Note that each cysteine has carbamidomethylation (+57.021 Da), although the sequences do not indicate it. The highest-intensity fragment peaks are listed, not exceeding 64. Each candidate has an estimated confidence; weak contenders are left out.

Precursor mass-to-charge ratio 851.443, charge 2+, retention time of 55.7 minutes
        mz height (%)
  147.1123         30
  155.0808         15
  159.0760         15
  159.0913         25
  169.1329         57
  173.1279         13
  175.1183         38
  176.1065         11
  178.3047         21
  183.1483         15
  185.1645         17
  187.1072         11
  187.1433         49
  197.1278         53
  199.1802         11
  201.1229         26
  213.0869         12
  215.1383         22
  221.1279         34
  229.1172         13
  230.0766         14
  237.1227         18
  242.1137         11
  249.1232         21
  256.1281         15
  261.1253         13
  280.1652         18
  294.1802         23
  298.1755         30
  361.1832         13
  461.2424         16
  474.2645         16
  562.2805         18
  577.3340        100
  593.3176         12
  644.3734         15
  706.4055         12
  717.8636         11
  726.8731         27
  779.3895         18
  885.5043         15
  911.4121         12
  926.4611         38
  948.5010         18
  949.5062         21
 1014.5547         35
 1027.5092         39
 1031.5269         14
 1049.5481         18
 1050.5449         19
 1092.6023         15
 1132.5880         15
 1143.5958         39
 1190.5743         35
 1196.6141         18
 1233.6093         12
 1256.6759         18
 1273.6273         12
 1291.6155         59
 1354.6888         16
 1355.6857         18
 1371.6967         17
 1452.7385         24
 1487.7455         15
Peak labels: 175.1183 [y_1+ +R]; 361.1832 [y_3+ +GE]; 474.2645 [y_4+ +L]; 644.3734 [y_6+ +AV]; 885.5043 [y_8+ +QL]; 1014.5547 [y_9+ +E]; 1143.5958 [y_10+ +E]; 1256.6759 [y_11+ +L]; 1371.6967 [y_12+ +D]; 159.0760 [b_2+ +SA]; 1354.6888 [y_12-NH3+]; 242.1137 [b_3-H2O+]; 1355.6857 [y_12-NH3+ isotope]
Candidate: SATADLEEQLAVLGER, 0.90
Elemental formula: C71H120N20O28
Calculated monoisotopic mass: 1700.8581 Da
Intensity explained: 18%
Backbone bonds with an ion: 10 of 15
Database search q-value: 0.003
Measured neutral mass: 1700.871 Da
Cleavage: one end was not made by the enzyme
Order not shown by the fragments: S1-A2, T3-A4, Q9-L10, A11-V12, G14-E15

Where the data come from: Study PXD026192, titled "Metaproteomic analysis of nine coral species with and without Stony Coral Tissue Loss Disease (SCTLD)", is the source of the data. Peptides were generated by digestion with trypsin. Instrument = Orbitrap Fusion Lumos.